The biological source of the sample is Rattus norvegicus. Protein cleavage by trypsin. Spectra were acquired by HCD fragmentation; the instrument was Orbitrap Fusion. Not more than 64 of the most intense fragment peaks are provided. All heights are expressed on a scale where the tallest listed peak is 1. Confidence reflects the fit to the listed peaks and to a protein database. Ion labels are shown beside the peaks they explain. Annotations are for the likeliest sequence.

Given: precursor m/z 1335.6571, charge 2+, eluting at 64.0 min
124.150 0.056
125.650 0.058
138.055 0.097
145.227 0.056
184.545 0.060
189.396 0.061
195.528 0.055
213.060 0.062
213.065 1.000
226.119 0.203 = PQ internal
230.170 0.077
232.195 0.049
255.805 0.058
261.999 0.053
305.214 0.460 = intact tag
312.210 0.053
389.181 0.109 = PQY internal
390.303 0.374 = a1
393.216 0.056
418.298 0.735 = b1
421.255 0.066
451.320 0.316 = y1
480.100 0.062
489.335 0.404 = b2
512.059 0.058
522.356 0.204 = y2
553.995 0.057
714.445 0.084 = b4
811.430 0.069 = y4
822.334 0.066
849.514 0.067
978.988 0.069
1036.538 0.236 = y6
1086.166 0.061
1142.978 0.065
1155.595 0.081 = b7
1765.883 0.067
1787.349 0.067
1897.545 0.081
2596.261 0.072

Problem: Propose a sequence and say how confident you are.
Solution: (tmtpro)-IAPQYYDMSNFPQC(cam)EAK(tmtpro)
Match confidence: 99%

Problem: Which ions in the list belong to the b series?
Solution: b1, b2, b4 and b7.

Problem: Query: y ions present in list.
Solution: y1, y2, y4 and y6.

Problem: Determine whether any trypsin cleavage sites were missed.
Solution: No site was missed.